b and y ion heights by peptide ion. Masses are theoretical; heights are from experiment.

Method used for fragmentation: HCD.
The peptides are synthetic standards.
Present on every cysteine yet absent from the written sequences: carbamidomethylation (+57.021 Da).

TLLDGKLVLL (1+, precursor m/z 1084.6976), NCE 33
215.139 45 b2
245.186 1 y2
328.223 11 b3
443.250 21 b4
500.271 11 b5
585.433 4 y5
628.366 39 b6
642.455 5 y6
741.451 100 b7
840.519 51 b8
953.603 14 b9

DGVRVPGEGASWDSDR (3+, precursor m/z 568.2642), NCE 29
173.056 3 b2
175.119 14 y1
264.150 1 b5 2+
272.124 2 b3
290.146 2 y2
312.677 2 b6 2+
339.646 11 y5 2+
341.188 3 b7 2+
377.178 36 y3
383.162 15 y6 2+
405.709 10 b8 2+
428.225 10 b4
434.220 31 b9 2+
469.738 15 b10 2+
492.205 100 y4
513.254 5 b11 2+
527.294 32 b5
588.749 8 y11 2+
678.284 66 y5
681.368 16 b7
707.323 4 b14 2+
716.334 10 y13 2+
765.316 82 y6
765.868 4 y14 2+
794.379 2 y15 2+
810.410 29 b8
836.353 8 y7
867.432 51 b9
893.375 17 y8
938.469 30 b10
1025.501 16 b11
1079.439 2 y10

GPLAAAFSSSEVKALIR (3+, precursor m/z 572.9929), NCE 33
155.081 100 b2
175.119 19 y1
268.166 48 b3
288.203 7 y2
300.713 1 y5 2+
339.203 24 b4
350.247 1 y6 2+
401.287 11 y3
410.240 11 b5
414.769 1 y7 2+
458.285 11 y8 2+
472.324 34 y4
481.277 4 b6
501.801 21 y9 2+
545.317 58 y10 2+
600.419 39 y5
618.851 77 y11 2+
628.345 1 b7
654.370 70 y12 2+
689.888 67 y13 2+
699.488 29 y6
725.407 60 y14 2+
781.949 20 y15 2+
828.530 22 y7
915.562 41 y8
1002.594 48 y9
1089.626 73 y10
1236.695 17 y11
1307.732 6 y12

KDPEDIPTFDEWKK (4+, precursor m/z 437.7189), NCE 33
147.113 50 y1
231.147 4 y3 2+
235.616 1 b4 2+
244.129 23 b2
275.208 71 y2
293.129 2 b5 2+
295.668 1 y4 2+
341.182 4 b3
350.847 31 y8 3+
426.716 7 y6 2+
461.287 11 y3
470.225 11 b4
477.240 13 y7 2+
525.766 49 y8 2+
585.251 100 b5
590.330 8 y4
698.336 5 b6
705.357 13 y5
852.425 16 y6
953.473 16 y7

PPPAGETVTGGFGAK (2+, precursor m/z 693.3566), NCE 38
147.113 46 y1
195.113 27 b2
218.150 22 y2
275.171 46 y3
363.203 6 b4
422.240 23 y4
479.261 20 y5
536.283 44 y6
549.267 7 b6
596.304 29 y13 2+
637.330 74 y7
644.830 100 y14 2+
650.314 6 b7
736.399 27 y8
749.383 3 b8
837.446 40 y9
964.473 5 b11
966.489 9 y10
1023.511 52 y11
1094.548 43 y12
1191.600 48 y13
1288.653 3 y14

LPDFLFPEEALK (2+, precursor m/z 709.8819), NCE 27
147.113 18 y1
211.144 20 b2
326.171 21 b3
473.239 30 b4
586.324 15 b5
653.340 100 y11 2+
686.372 54 y6
733.392 14 b6
833.440 58 y7
946.524 24 y8
1093.593 22 y9
1208.620 26 y10

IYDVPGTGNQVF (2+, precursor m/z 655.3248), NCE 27
166.086 99 y1
265.155 7 y2
277.155 21 b2
392.182 95 b3
491.250 21 b4
819.400 100 y8
918.468 10 y9
1045.495 26 b10
1144.563 14 b11

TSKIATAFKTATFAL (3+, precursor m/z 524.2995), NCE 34
132.102 100 y1
189.087 6 b2
203.139 36 y2
317.182 17 b3
337.198 1 b7 2+
350.207 1 y3
430.266 27 b4
474.779 1 b9 2+
501.303 20 b5
525.303 3 b10 2+
560.822 5 b11 2+
602.351 24 b6
611.346 9 b12 2+
673.388 11 b7
684.880 2 b13 2+
720.398 2 b14 2+
751.435 2 y7
820.456 14 b8
948.551 4 b9
1049.599 1 b10
1120.636 1 b11
1221.684 1 b12

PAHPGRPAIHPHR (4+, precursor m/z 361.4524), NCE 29
169.097 7 b2
175.119 20 y1
205.119 43 y3 2+
273.648 2 y4 2+
306.156 7 b3
308.669 2 b6 2+
312.178 17 y2
345.526 3 b10 3+
357.196 2 b7 2+
365.709 4 y6 2+
379.884 24 y10 3+
392.714 7 b8 2+
409.231 36 y3
414.235 4 y7 2+
425.571 21 y11 3+
449.250 17 y12 3+
449.256 17 b9 2+
517.786 3 b10 2+
520.797 6 y9 2+
546.290 3 y4
569.323 100 y10 2+
730.411 3 y6
784.421 2 b8
827.464 5 y7
897.505 4 b9

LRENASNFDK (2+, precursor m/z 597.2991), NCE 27
147.113 65 y1
262.140 51 y2
270.192 7 b2
393.199 4 b7 2+
399.235 3 b3
409.208 22 y3
466.733 6 b8 2+
513.278 7 b4
523.251 9 y4
524.246 8 b9 2+
540.757 4 y9 2+
584.315 18 b5
610.283 11 y5
671.347 20 b6
681.320 4 y6
785.390 52 b7
795.363 5 y7
924.406 15 y8
932.458 40 b8
1047.485 100 b9

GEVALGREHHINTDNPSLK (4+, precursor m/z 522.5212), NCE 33
147.113 15 y1
187.071 44 b2
222.644 4 y4 2+
260.197 7 y2
286.140 7 b3
347.229 3 y3
357.177 2 b4
444.282 15 y4
472.244 1 b13 3+
501.267 3 y9 2+
527.282 2 b6
539.941 5 y14 3+
543.776 3 b10 2+
558.325 8 y5
569.796 10 y10 2+
577.636 13 y15 3+
600.318 2 b11 2+
601.315 66 y16 3+
634.338 100 y17 3+
638.326 6 y11 2+
657.339 4 b12 2+
673.352 5 y6
677.352 3 y18 3+
765.376 4 b14 2+
774.399 5 y7
809.408 3 y14 2+
865.950 4 y15 2+
888.442 18 y8
901.469 5 y16 2+
1001.526 8 y9

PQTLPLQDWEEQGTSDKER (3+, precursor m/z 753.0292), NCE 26
175.119 3 y1
216.632 1 y3 2+
226.119 33 b2
304.162 1 y2
317.661 1 y5 2+
327.166 19 b3
368.185 1 y6 2+
396.696 2 y7 2+
432.257 5 y3
440.250 20 b4
460.725 3 y8 2+
525.247 4 y9 2+
537.303 1 b5
547.283 1 y4
589.768 3 y10 2+
634.315 4 y5
650.387 2 b6
682.807 7 y11 2+
735.363 4 y6
740.321 4 y12 2+
778.446 3 b7
792.385 14 y7
804.350 5 y13 2+
860.892 4 y14 2+
893.473 7 b8
909.419 100 y15 2+
920.443 7 y8
965.961 17 y16 2+
1016.485 50 y17 2+
1041.984 1 b18 2+
1049.486 7 y9
1079.552 2 b9
1080.514 6 y18 2+
1178.528 4 y10
1208.595 1 b10
1337.637 1 b11
1364.608 3 y11
1479.635 3 y12
1607.693 1 y13
1817.830 1 y15